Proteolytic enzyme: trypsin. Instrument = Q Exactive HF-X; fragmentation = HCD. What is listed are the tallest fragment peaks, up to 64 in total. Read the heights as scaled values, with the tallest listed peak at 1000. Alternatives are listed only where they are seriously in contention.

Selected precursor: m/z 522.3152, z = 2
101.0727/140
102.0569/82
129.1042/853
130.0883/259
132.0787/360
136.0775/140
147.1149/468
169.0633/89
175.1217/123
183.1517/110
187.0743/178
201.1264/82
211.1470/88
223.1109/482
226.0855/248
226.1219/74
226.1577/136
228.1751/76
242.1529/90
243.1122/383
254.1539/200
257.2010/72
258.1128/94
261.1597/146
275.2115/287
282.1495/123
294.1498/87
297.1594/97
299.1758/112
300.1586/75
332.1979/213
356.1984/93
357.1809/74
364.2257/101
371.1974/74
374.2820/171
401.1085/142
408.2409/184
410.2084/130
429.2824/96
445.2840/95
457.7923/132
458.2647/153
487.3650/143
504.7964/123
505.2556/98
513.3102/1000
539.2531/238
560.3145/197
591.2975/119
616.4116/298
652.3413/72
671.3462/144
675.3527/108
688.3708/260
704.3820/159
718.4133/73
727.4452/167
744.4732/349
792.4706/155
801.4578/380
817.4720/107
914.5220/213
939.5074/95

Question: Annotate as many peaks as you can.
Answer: 147.11 (y1), 275.21 (y2), 374.28 (y3), 487.37 (y4), 616.41 (y5), 744.47 (y6), 429.28 (y7²⁺), 457.79 (y8²⁺), 187.07 (b2), 300.16 (b3), 129.10 (y1-H2O), 130.09 (y1-NH3), 257.20 (y2-H2O), 727.45 (y6-NH3), 364.23 (y6-NH3²⁺), 169.06 (b2-H2O), 282.15 (b3-H2O), 410.21 (b4-H2O), 539.25 (b5-H2O), 652.34 (b6-H2O), 102.06 (a1), 513.31 (precursor-H2O²⁺), 299.18 (int GIQ), 371.20 (int IQE), 101.07 (immonium Q)

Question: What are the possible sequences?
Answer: EGIQEIVKK
Confidence: secure
Probable co-eluting peptide: NQLQDIANK, charge 2, m/z 522.29; its peaks: 243.11 (b2), 261.16 (y2), 332.20 (y3), 356.20 (b3), 445.28 (y4), 560.31 (y5), 688.37 (y6), 801.46 (y7)